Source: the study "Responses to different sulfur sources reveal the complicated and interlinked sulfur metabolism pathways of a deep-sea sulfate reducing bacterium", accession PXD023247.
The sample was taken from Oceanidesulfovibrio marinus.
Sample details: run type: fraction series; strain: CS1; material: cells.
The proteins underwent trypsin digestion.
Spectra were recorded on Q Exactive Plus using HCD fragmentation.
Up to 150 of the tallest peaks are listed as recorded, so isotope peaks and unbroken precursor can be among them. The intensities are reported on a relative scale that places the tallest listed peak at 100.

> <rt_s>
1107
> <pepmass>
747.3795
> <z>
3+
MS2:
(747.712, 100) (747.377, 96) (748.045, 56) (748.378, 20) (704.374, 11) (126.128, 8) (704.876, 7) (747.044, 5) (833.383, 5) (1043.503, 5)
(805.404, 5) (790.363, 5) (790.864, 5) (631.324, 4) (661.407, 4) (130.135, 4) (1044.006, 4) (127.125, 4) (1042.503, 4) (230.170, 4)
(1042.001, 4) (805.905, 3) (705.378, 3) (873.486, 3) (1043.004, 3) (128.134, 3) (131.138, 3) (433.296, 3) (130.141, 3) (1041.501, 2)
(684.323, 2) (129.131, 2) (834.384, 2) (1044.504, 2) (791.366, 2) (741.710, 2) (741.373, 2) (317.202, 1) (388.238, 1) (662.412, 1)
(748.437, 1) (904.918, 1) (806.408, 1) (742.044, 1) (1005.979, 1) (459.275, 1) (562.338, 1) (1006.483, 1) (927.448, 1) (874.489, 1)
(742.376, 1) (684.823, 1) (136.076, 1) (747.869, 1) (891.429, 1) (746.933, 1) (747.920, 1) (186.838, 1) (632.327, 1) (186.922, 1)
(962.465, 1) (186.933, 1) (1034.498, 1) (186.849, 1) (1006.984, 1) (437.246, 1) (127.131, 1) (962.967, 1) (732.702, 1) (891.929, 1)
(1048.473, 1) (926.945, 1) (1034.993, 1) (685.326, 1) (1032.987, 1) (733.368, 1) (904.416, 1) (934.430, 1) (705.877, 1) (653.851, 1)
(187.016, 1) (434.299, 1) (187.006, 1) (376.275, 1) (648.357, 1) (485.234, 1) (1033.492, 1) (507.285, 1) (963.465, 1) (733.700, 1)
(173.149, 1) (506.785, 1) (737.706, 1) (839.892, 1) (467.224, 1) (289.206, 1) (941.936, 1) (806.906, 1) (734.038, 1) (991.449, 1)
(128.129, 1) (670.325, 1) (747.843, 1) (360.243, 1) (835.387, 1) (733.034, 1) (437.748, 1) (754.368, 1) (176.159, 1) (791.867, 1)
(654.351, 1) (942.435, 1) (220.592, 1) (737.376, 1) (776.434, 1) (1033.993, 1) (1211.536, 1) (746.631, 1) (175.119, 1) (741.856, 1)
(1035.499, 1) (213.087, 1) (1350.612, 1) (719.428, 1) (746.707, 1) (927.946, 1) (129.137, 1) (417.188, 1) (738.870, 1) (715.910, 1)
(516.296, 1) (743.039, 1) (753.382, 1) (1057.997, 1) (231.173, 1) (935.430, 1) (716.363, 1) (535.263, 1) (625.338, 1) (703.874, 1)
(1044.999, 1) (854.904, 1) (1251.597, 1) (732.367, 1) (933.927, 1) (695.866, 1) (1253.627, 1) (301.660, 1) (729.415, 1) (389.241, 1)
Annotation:
| m/z | ion |
|---|---|
| 376.275 | y1 +K(+229.16) |
| 433.296 | y2 +G |
| 562.338 | y3 +E |
| 661.407 | y4 +V |
| 776.434 | y5 +D |
| 873.486 | y6 +P |
| 437.246 | y6²⁺ |
| 625.338 | y9²⁺ +GYR |
| 653.851 | y10²⁺ +G |
| 704.374 | y11²⁺ +T |
| 805.404 | y13²⁺ +SD |
| 891.429 | y15²⁺ +GD |
| 926.945 | y16²⁺ +A |
| 962.465 | y17²⁺ +A |
| 317.202 | b1 +(+229.16)-S |
| 388.238 | b2 +A |
| 459.275 | b3 +A |
| 516.296 | b4 +G |
| 631.324 | b5 +D |
| 833.383 | b7 +SD |
| 934.430 | b8 +T |
| 991.449 | b9 +G |
| 1048.473 | b10 +G |
| 1211.536 | b11 +Y |
| 684.323 | b12²⁺ +R |
| 790.363 | b14²⁺ +PD |
| 839.892 | b15²⁺ +V |
| 904.416 | b16²⁺ +E |
| 506.785 | y7-NH3²⁺ |
| 695.866 | y11-NH3²⁺ |
| 1350.612 | b12-NH3 |
| 289.206 | a1 |
| 360.243 | a2 |
| 741.373 | precursor-H2O³⁺ |
| 747.377 | precursor³⁺ |
| 213.087 | internal PD |
| 136.076 | imm(Y) |
| 230.170 | intact tag |
| 126.128 | reporter ion |
| 127.125 | reporter ion |
| 127.131 | reporter ion |
| 128.129 | reporter ion |
| 128.134 | reporter ion |
| 129.131 | reporter ion |
| 129.137 | reporter ion |
| 130.135 | reporter ion |
| 130.141 | reporter ion |
| 131.138 | reporter ion |
| 231.173 | intact tag M+1 |
| 389.241 | b2 M+1 |
| 434.299 | y2 M+1 |
| 437.748 | y6²⁺ M+1 |
| 507.285 | y7-NH3²⁺ M+1 |
| 632.327 | b5 M+1 |
| 654.351 | y10²⁺ M+1 |
| 662.412 | y4 M+1 |
| 684.823 | b12²⁺ M+1 |
| 685.326 | b12²⁺ M+2 |
| 704.876 | y11²⁺ M+1 |
| 705.378 | y11²⁺ M+2 |
| 705.877 | y11²⁺ M+3 |
| 741.710 | precursor-H2O³⁺ M+1 |
| 742.044 | precursor-H2O³⁺ M+2 |
| 742.376 | precursor-H2O³⁺ M+3 |
| 747.712 | precursor³⁺ M+1 |
| 790.864 | b14²⁺ M+1 |
| 791.366 | b14²⁺ M+2 |
| 791.867 | b14²⁺ M+3 |
| 805.905 | y13²⁺ M+1 |
| 806.408 | y13²⁺ M+2 |
| 806.906 | y13²⁺ M+3 |
| 834.384 | b7 M+1 |
| 835.387 | b7 M+2 |
| 874.489 | y6 M+1 |
| 891.929 | y15²⁺ M+1 |
| 927.448 | y16²⁺ M+1 |
| 927.946 | y16²⁺ M+2 |
| 935.430 | b8 M+1 |
| 962.967 | y17²⁺ M+1 |
| 963.465 | y17²⁺ M+2 |
Candidate: (+229.16)-SAAGDSDTGGYRPDVEGK(+229.16) - confident
Mods: a TMT 6/10/11-plex tag on the N-terminus and a TMT 6/10/11-plex tag on K18
Theoretical neutral mass: 2239.1122 Da
Precursor mass error: +2.0 ppm
Matched intensity: 71%
Bond coverage: 16 of 17
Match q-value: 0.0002
Protein: Uncharacterized protein (DQK91_01040, A0A6P1ZL82)
Location: 264-281
Protein's organism: Oceanidesulfovibrio marinus
Precursor neutral mass: 2239.117 Da